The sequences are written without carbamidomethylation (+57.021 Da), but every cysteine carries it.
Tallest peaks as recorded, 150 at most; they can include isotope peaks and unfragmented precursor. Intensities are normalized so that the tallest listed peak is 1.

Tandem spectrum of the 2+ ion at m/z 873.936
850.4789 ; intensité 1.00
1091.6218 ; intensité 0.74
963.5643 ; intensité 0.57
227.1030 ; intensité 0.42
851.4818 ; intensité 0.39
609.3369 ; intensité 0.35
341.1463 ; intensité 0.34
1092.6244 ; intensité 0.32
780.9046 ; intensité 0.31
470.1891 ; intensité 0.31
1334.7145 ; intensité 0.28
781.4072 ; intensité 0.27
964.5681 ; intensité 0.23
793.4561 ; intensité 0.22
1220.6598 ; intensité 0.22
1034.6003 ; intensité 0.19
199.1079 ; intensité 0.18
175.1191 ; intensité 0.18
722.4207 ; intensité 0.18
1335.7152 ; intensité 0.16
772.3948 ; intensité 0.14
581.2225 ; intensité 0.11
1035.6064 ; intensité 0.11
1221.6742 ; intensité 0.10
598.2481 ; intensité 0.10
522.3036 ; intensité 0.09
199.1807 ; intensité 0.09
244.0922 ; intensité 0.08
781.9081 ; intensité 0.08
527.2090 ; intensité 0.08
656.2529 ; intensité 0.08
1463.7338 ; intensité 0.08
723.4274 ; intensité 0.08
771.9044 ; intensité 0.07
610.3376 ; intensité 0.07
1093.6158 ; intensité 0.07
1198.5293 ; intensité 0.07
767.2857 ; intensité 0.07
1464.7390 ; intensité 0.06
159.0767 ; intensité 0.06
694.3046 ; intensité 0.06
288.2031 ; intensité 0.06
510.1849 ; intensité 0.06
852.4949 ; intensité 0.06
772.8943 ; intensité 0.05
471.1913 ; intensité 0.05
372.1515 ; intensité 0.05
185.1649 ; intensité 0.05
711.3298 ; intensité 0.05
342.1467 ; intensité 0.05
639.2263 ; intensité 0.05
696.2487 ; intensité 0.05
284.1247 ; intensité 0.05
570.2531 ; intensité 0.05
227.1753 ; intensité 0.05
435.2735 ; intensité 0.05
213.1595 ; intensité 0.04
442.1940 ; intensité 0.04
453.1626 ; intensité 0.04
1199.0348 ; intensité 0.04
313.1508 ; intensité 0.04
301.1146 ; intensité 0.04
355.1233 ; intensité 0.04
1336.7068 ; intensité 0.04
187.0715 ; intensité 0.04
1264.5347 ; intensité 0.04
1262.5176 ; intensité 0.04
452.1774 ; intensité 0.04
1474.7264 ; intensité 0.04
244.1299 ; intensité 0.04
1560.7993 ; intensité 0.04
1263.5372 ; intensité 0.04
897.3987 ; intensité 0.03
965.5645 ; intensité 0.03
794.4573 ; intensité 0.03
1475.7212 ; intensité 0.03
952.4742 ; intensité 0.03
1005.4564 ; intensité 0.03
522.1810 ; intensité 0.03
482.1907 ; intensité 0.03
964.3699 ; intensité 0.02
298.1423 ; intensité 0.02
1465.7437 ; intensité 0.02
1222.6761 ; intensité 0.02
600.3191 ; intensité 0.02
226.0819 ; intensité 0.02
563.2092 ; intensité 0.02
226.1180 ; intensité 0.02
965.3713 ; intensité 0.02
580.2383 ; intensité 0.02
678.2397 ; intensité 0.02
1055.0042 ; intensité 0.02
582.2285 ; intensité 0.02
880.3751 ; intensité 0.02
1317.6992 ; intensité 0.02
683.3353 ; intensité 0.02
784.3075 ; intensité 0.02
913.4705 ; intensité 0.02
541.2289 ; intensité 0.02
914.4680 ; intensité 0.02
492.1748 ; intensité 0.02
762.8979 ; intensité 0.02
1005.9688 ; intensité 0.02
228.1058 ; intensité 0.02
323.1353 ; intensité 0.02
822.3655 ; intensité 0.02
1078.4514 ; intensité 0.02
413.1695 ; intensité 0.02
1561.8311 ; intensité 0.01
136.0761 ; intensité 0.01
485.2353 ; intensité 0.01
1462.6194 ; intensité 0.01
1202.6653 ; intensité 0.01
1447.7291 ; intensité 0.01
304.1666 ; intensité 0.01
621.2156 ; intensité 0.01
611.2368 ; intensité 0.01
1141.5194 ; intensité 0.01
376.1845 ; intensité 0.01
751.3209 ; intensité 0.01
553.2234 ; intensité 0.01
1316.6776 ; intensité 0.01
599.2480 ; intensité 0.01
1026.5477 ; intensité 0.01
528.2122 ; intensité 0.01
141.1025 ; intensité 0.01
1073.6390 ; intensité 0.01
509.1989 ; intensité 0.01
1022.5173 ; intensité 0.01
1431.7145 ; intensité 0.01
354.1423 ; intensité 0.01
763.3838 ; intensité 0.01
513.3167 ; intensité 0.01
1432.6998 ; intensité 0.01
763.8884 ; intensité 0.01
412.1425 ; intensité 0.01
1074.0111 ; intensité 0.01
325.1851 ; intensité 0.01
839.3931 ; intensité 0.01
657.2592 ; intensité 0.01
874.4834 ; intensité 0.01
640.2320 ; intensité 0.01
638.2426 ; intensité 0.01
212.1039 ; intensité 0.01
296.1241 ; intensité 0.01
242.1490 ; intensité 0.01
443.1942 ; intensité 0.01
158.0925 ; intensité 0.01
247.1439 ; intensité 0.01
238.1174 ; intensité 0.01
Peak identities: 175.1191 y1, 288.2031 y2, 435.2735 y3, 522.3036 y4, 609.3369 y5, 722.4207 y6, 793.4561 y7, 850.4789 y8, 963.5643 y9, 1034.6003 y10, 1091.6218 y11, 1220.6598 y12, 1334.7145 y13, 1560.7993 y15, 780.9046 y15^2, 187.0715 b2, 284.1247 b3, 413.1695 b4, 527.2090 b5, 656.2529 b6, 784.3075 b8, 897.3987 b9, 158.0925 y1-NH3, 771.9044 y15-H2O^2, 772.3948 y15-NH3^2, 509.1989 b5-H2O, 510.1849 b5-NH3, 638.2426 b6-H2O, 639.2263 b6-NH3, 696.2487 b7-NH3, 767.2857 b8-NH3, 880.3751 b9-NH3, 159.0767 a2, 199.1079 int PE-CO, 226.0819 int EN-H2O, 227.1030 int PE, 242.1490 int GAL, 244.0922 int EN, 298.1423 int APE, 301.1146 int NEG, 323.1353 int PEN-H2O, 341.1463 int PEN, 372.1515 int NEGA, 470.1891 int PENE, 598.2481 int PENEGA, 228.1058 int PE iso1, 342.1467 int PEN iso1, 471.1913 int PENE iso1, 528.2122 b5 iso1, 599.2480 int PENEGA iso1, 610.3376 y5 iso1, 640.2320 b6-NH3 iso1, 657.2592 b6 iso1, 723.4274 y6 iso1, 772.8943 y15-NH3^2 iso1, 781.4072 y15^2 iso1, 781.9081 y15^2 iso2, 794.4573 y7 iso1, 851.4818 y8 iso1, 964.5681 y9 iso1, 965.5645 y9 iso2, 1035.6064 y10 iso1, 1092.6244 y11 iso1, 1335.7152 y13 iso1
Best hit: DAPENEGALGAISSFLR
Probability: 0.99
Close rivals: none
PTMs: none | Chemical formula: C75H119N21O27 | Species: Paracoccus denitrificans | Precursor neutral mass: 1745.857 Da

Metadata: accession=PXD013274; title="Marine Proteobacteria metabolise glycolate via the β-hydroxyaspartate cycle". This sample is of Paracoccus denitrificans PD1222 origin. Experimental condition: strain: PD1222; material: cells; time: mid-exponential phase; extract: SDS lysate, tryptic peptides (SP3). Digest: trypsin. Tandem mass spectra were obtained on Q Exactive.